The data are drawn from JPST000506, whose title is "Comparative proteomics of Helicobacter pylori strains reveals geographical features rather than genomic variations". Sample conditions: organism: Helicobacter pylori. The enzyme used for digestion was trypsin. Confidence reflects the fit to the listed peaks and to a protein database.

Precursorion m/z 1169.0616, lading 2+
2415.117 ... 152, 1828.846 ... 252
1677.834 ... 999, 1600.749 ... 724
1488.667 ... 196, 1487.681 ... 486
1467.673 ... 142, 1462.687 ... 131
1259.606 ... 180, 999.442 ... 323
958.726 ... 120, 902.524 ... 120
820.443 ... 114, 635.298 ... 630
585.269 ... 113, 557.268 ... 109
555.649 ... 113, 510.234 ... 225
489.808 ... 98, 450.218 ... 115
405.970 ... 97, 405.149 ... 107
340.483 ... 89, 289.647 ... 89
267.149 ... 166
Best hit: GAAFYQVINNFINSYGQDTSK
Confidence: fairly high, 90%
Theoretical neutral mass: 2336.1073 Da
Error: +0.6 ppm
Matched intensity: 46%
Observed mass: 2336.109 Da
Identified fragments: [(450.22, "y4"), (510.23, "b5"), (635.30, "y6"), (999.44, "y9"), (1259.61, "y11"), (1487.68, "y13"), (1600.75, "y14")]